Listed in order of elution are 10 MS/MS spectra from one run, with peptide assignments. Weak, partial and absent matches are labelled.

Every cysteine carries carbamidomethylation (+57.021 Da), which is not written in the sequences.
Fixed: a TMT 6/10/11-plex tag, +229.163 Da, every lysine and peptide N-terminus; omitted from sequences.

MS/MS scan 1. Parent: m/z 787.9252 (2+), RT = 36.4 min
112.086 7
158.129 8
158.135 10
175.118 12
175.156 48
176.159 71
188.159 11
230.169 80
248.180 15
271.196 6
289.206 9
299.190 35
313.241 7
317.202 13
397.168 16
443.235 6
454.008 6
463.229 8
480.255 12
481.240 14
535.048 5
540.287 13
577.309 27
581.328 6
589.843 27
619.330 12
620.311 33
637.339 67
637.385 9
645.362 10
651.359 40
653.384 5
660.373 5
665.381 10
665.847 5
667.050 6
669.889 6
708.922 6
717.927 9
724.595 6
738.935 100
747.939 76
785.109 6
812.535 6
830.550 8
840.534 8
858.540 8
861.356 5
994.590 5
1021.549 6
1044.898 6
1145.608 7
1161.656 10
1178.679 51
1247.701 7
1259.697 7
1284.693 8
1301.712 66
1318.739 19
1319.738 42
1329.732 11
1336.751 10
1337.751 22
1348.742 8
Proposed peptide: S[+79.9663]PSKPPGPNR
Confidence in the match: 99%
Modified residues: phosphorylation on S1
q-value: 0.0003
Precursor neutral mass: 1573.836 Da
Peak labels: 175.12 -> y1 | 443.24 -> y4 | 540.29 -> y5 | 637.34 -> y6 | 994.59 -> y7 | 1178.68 -> y9 | 589.84 -> y9 2+ | 397.17 -> b1 | 620.31 -> y6-NH3 | 1161.66 -> y9-NH3 | 581.33 -> y9-NH3 2+ | 840.53 -> b4-H3PO4 | 738.94 -> precursor-H3PO4 2+ | 463.23 -> int PPGPN | 112.09 -> imm R-NH3 | 230.17 -> tag ion

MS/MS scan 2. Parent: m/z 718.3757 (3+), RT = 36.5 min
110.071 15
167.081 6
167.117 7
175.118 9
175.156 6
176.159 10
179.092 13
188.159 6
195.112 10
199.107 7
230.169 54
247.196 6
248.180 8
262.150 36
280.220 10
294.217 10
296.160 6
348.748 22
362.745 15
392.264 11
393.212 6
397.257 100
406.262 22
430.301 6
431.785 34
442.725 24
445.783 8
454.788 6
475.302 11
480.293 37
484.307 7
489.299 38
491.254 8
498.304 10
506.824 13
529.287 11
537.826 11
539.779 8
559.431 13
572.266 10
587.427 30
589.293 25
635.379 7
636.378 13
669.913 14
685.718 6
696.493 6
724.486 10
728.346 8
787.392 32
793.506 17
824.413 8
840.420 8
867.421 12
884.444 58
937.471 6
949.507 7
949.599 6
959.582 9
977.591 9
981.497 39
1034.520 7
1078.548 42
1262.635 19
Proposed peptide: KHS[+79.9663]PSPPPPTPTESR
Confidence in the match: 95%
Modified residues: phosphorylation on S3
Precursor neutral mass: 2152.105 Da
Peak labels: 175.12 -> y1 | 262.15 -> y2 | 589.29 -> y5 | 787.39 -> y7 | 884.44 -> y8 | 442.73 -> y8 2+ | 981.50 -> y9 | 491.25 -> y9 2+ | 1078.55 -> y10 | 539.78 -> y10 2+ | 1262.64 -> y12 | 587.43 -> b1 | 294.22 -> b1 2+ | 724.49 -> b2 | 362.75 -> b2 2+ | 572.27 -> y5-NH3 | 867.42 -> y8-NH3 | 793.51 -> b3-H3PO4 | 397.26 -> b3-H3PO4 2+ | 445.78 -> b4-H3PO4 2+ | 977.59 -> b5-H3PO4 | 489.30 -> b5-H3PO4 2+ | 529.29 -> b5-H2O 2+ | 537.83 -> b6-H3PO4 2+ | 559.43 -> a1 | 696.49 -> a2 | 685.72 -> precursor-H3PO4 3+ | 167.12 -> int PP-CO | 195.11 -> int PP | 199.11 -> int PT | 296.16 -> int PPT | 393.21 -> int PPPT | 110.07 -> imm H | 230.17 -> tag ion

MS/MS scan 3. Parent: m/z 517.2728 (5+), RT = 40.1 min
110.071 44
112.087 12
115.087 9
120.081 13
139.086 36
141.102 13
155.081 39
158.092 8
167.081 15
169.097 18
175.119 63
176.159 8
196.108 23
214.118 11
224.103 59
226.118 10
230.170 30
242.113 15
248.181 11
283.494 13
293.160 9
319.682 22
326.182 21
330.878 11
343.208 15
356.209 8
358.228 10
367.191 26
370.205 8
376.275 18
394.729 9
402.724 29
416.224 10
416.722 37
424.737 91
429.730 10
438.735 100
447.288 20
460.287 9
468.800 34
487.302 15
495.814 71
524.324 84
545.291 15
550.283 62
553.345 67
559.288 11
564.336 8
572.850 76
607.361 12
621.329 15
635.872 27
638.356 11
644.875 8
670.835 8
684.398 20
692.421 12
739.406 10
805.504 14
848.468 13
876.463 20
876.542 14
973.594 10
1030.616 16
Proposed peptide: HRDTHPGSPGS[+79.9663]PGPALRPLPAR
Confidence in the match: 95%
Modified residues: phosphorylation on S11
Precursor neutral mass: 2581.328 Da
Peak labels: 175.12 -> y1 | 343.21 -> y3 | 553.35 -> y5 | 447.29 -> y8 2+ | 495.81 -> y9 2+ | 330.88 -> y9 3+ | 524.32 -> y10 2+ | 572.85 -> y11 2+ | 638.36 -> b3 | 319.68 -> b3 2+ | 739.41 -> b4 | 370.21 -> b4 2+ | 876.46 -> b5 | 438.74 -> b5 2+ | 559.29 -> b8 2+ | 158.09 -> y1-NH3 | 326.18 -> y3-NH3 | 692.42 -> y6-NH3 | 805.50 -> y7-NH3 | 876.54 -> y8-NH3 | 973.59 -> y9-NH3 | 487.30 -> y9-NH3 2+ | 1030.62 -> y10-NH3 | 564.34 -> y11-NH3 2+ | 607.36 -> y12-H3PO4 2+ | 635.87 -> y13-H3PO4 2+ | 684.40 -> y14-H3PO4 2+ | 621.33 -> b3-NH3 | 429.73 -> b5-H2O 2+ | 550.28 -> b8-H2O 2+ | 670.84 -> b11-H3PO4 2+ | 848.47 -> a5 | 141.10 -> int PA-CO | 155.08 -> int PG | 169.10 -> int PA | 224.10 -> int PGS-H2O | 226.12 -> int GPA | 242.11 -> int PGS | 110.07 -> imm H | 112.09 -> imm R-NH3 | 230.17 -> tag ion

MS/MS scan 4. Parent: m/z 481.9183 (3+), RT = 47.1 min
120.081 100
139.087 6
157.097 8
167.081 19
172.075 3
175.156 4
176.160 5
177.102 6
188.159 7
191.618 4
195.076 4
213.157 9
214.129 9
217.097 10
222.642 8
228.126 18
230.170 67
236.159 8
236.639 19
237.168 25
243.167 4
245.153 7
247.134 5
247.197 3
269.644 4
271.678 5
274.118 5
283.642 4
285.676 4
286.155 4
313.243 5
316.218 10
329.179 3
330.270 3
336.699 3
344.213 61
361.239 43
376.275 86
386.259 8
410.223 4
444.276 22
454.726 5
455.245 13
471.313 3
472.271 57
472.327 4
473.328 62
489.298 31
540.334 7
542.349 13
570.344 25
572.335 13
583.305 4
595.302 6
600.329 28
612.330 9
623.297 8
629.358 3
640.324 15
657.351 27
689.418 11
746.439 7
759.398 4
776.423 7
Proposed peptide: NQQGFS[+79.9663]PK
Confidence in the match: 99%
Modified residues: phosphorylation on S6
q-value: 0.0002
Precursor neutral mass: 1442.733 Da
Peak labels: 376.28 -> y1 | 473.33 -> y2 | 237.17 -> y2 2+ | 640.32 -> y3 | 344.21 -> b1 | 472.27 -> b2 | 600.33 -> b3 | 657.35 -> b4 | 542.35 -> y3-H3PO4 | 623.30 -> y3-NH3 | 271.68 -> y3-H3PO4 2+ | 689.42 -> y4-H3PO4 | 746.44 -> y5-H3PO4 | 455.25 -> b2-NH3 | 583.31 -> b3-NH3 | 316.22 -> a1 | 444.28 -> a2 | 572.34 -> a3 | 629.36 -> a4 | 120.08 -> imm F | 230.17 -> tag ion

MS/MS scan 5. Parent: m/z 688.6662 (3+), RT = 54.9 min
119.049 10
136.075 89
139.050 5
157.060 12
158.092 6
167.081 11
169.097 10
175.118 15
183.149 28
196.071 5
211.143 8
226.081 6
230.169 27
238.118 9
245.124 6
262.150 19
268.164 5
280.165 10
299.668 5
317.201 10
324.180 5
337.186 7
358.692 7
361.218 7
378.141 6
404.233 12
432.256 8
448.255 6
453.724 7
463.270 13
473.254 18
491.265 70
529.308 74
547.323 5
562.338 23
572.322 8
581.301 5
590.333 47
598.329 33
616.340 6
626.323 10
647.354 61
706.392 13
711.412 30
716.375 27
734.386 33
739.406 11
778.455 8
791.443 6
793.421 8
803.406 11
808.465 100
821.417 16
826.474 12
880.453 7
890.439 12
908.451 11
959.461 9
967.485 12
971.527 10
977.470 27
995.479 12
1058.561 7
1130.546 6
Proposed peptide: SSSVGSSSSYPIS[+79.9663]PAVSR
Confidence in the match: 99%
Modified residues: phosphorylation on S13
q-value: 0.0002
Precursor neutral mass: 2062.977 Da
Peak labels: 175.12 -> y1 | 262.15 -> y2 | 361.22 -> y3 | 432.26 -> y4 | 529.31 -> y5 | 453.72 -> y8 2+ | 317.20 -> b1 | 404.23 -> b2 | 491.27 -> b3 | 590.33 -> b4 | 647.35 -> b5 | 734.39 -> b6 | 821.42 -> b7 | 908.45 -> b8 | 995.48 -> b9 | 158.09 -> y1-NH3 | 245.12 -> y2-NH3 | 598.33 -> y6-H3PO4 | 299.67 -> y6-H3PO4 2+ | 711.41 -> y7-H3PO4 | 808.47 -> y8-H3PO4 | 971.53 -> y9-H3PO4 | 1058.56 -> y10-H3PO4 | 473.25 -> b3-H2O | 572.32 -> b4-H2O | 716.38 -> b6-H2O | 803.41 -> b7-H2O | 890.44 -> b8-H2O | 977.47 -> b9-H2O | 463.27 -> a3 | 562.34 -> a4 | 706.39 -> a6 | 793.42 -> a7 | 880.45 -> a8 | 967.49 -> a9 | 169.10 -> int PA | 183.15 -> int PI-CO | 211.14 -> int PI | 268.16 -> int PAV | 378.14 -> int PIS[+79.9663] | 136.08 -> imm Y | 230.17 -> tag ion

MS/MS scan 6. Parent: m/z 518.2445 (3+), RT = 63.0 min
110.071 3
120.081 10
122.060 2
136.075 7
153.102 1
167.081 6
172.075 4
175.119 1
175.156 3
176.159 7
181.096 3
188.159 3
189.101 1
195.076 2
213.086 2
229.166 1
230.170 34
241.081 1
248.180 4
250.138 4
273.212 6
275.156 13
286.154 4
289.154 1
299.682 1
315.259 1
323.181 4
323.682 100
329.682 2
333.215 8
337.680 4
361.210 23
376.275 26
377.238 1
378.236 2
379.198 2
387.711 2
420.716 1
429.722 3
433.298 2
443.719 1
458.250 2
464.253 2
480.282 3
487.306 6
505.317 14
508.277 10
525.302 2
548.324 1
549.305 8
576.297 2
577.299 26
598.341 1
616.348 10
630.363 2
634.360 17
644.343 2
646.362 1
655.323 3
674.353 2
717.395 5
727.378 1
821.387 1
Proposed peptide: MFS[+79.9663]PM[+15.9949]EEK
Confidence in the match: 99%
Modified residues: phosphorylation on S3 and oxidation on M5
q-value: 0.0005
Precursor neutral mass: 1551.712 Da
Peak labels: 376.28 -> y1 | 505.32 -> y2 | 634.36 -> y3 | 361.21 -> b1 | 508.28 -> b2 | 487.31 -> y2-H2O | 616.35 -> y3-H2O | 717.40 -> y4-CH4SO | 577.30 -> b3-H3PO4 | 674.35 -> b4-H3PO4 | 821.39 -> b5-H3PO4 | 333.22 -> a1 | 480.28 -> a2 | 120.08 -> imm F | 230.17 -> tag ion

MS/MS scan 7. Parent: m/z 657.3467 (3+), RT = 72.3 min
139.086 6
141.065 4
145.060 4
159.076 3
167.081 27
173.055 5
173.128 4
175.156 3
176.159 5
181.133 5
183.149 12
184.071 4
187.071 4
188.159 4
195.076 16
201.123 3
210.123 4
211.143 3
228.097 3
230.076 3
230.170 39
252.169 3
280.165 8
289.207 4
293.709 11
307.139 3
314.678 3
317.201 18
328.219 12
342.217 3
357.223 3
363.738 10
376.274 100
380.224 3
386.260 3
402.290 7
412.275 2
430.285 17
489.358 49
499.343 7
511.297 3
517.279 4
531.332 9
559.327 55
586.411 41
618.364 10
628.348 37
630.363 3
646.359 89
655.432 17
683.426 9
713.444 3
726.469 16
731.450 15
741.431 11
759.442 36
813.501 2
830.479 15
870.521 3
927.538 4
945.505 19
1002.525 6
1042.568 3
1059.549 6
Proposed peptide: SLESLADGGSAS[+79.9663]PIK
Confidence in the match: 99%
Modified residues: phosphorylation on S12
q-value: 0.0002
Precursor neutral mass: 1969.018 Da
Peak labels: 376.27 -> y1 | 489.36 -> y2 | 586.41 -> y3 | 293.71 -> y3 2+ | 317.20 -> b1 | 430.29 -> b2 | 559.33 -> b3 | 646.36 -> b4 | 759.44 -> b5 | 830.48 -> b6 | 945.51 -> b7 | 1002.53 -> b8 | 1059.55 -> b9 | 655.43 -> y4-H3PO4 | 328.22 -> y4-H3PO4 2+ | 726.47 -> y5-H3PO4 | 363.74 -> y5-H3PO4 2+ | 813.50 -> y6-H3PO4 | 870.52 -> y7-H3PO4 | 927.54 -> y8-H3PO4 | 1042.57 -> y9-H3PO4 | 412.28 -> b2-H2O | 628.35 -> b4-H2O | 741.43 -> b5-H2O | 289.21 -> a1 | 402.29 -> a2 | 531.33 -> a3 | 618.36 -> a4 | 731.45 -> a5 | 141.07 -> int SA-H2O | 145.06 -> int GS | 159.08 -> int SA | 173.06 -> int DG | 173.13 -> int SL-CO | 183.15 -> int PI-CO | 187.07 -> int AD | 201.12 -> int SL | 211.14 -> int PI | 230.08 -> int DGG | 230.17 -> tag ion

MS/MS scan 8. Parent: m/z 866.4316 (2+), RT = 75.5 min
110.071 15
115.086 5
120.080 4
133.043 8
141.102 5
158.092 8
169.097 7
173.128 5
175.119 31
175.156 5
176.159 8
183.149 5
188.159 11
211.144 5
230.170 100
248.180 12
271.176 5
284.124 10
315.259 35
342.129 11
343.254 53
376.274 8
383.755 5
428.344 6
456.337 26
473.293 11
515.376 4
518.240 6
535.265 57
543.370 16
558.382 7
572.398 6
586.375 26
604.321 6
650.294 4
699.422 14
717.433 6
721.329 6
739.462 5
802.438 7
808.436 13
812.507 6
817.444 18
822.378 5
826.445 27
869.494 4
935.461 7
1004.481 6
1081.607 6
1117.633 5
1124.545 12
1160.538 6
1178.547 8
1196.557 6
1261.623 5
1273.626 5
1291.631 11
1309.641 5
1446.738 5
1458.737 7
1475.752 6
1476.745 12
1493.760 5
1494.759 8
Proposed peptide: LLSSS[+79.9663]LTADCSLR
Confidence in the match: 85%
Close rivals: LLSS[+79.9663]SLTADCSLR (10%)
Modified residues: phosphorylation on S5
Precursor neutral mass: 1730.849 Da
Peak labels, assuming the first: 175.12 -> y1 | 535.27 -> y4 | 650.29 -> y5 | 721.33 -> y6 | 822.38 -> y7 | 935.46 -> y8 | 343.25 -> b1 | 456.34 -> b2 | 543.37 -> b3 | 158.09 -> y1-NH3 | 271.18 -> y2-NH3 | 518.24 -> y4-NH3 | 1004.48 -> y9-H3PO4 | 1178.55 -> y11-H3PO4 | 1291.63 -> y12-H3PO4 | 699.42 -> b5-H3PO4 | 812.51 -> b6-H3PO4 | 315.26 -> a1 | 428.34 -> a2 | 515.38 -> a3 | 817.44 -> precursor-H3PO4 2+ | 133.04 -> imm C(cam) | 230.17 -> tag ion

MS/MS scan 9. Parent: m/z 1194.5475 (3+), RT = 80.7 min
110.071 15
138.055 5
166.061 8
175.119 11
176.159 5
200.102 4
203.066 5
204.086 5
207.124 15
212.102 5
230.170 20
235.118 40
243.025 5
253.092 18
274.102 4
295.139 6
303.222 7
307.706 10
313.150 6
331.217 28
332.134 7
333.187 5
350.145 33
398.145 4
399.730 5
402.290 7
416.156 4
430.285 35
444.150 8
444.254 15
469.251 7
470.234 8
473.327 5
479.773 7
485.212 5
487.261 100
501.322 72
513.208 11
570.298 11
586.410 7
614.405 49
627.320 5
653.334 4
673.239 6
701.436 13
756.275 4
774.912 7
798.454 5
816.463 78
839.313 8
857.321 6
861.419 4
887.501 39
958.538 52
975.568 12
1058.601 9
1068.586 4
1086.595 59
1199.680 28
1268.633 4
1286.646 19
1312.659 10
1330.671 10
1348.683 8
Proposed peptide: TVAISDAAQLPHDYCTT[+79.9663]PGGTLFSTT[+79.9663]PGGTR
Confidence in the match: 35%
Close rivals: TVAISDAAQLPHDY[+79.9663]CTTPGGTLFSTT[+79.9663]PGGTR (15%); TVAISDAAQLPHDY[+79.9663]CTT[+79.9663]PGGTLFSTTPGGTR (10%); TVAISDAAQLPHDYCT[+79.9663]TPGGTLFSTT[+79.9663]PGGTR (10%)
Precursor neutral mass: 3580.621 Da
Peak labels, assuming the first: 175.12 -> y1 | 333.19 -> y3 | 487.26 -> y5 | 331.22 -> b1 | 430.29 -> b2 | 501.32 -> b3 | 614.41 -> b4 | 701.44 -> b5 | 816.46 -> b6 | 887.50 -> b7 | 958.54 -> b8 | 1086.60 -> b9 | 1199.68 -> b10 | 774.91 -> b13 2+ | 469.25 -> y5-H2O | 470.23 -> y5-NH3 | 570.30 -> y6-H3PO4 | 1330.67 -> y14-H3PO4 | 798.45 -> b6-H2O | 1068.59 -> b9-H2O | 303.22 -> a1 | 402.29 -> a2 | 473.33 -> a3 | 586.41 -> a4 | 1058.60 -> a9 | 200.10 -> int AQ | 203.07 -> int SD | 207.12 -> int PH-CO | 212.10 -> int PGG | 235.12 -> int PH | 253.09 -> int HD | 274.10 -> int SDA | 313.15 -> int PGGT | 350.15 -> int PHD | 416.16 -> int HDY | 513.21 -> int PHDY | 673.24 -> int PHDYC | 110.07 -> imm H | 230.17 -> tag ion

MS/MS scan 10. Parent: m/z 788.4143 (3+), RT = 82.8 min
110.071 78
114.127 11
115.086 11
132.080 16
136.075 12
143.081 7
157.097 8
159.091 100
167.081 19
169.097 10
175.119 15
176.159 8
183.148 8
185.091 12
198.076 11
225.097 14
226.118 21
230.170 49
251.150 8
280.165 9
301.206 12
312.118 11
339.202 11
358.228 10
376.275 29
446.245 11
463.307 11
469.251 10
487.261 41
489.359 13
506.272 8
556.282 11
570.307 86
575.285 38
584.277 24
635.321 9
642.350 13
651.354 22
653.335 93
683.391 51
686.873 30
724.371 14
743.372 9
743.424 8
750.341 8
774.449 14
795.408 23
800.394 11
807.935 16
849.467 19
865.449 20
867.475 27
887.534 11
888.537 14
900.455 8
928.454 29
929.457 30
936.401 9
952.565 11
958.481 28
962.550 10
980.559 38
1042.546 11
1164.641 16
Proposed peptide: SEEPAGQILSHLS[+79.9663]SELK
Confidence in the match: 50%
Close rivals: SEEPAGQILSHLSS[+79.9663]ELK (45%)
Precursor neutral mass: 2362.221 Da
Peak labels, assuming the first: 376.28 -> y1 | 489.36 -> y2 | 446.25 -> b2 | 575.29 -> b3 | 743.37 -> b5 | 800.39 -> b6 | 928.45 -> b7 | 774.45 -> y5-H3PO4 | 887.53 -> y6-H3PO4 | 653.34 -> y9-NH3 2+ | 900.46 -> a7 | 226.12 -> int PAG | 110.07 -> imm H | 230.17 -> tag ion | 929.46 -> b7 13C

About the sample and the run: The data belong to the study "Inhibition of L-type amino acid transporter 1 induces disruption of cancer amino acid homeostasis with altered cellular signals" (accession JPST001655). Sample source (organism): Homo sapiens. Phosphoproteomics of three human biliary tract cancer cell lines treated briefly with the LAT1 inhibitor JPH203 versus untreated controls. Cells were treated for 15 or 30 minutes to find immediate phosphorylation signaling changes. Sample conditions: material: biliary tract cancer cells; strain: KKU-213; time: 30 min; extract: Fe(III)-IMAC phosphopeptide enrichment. Proteolytic enzyme: trypsin. The spectra were recorded on Q Exactive.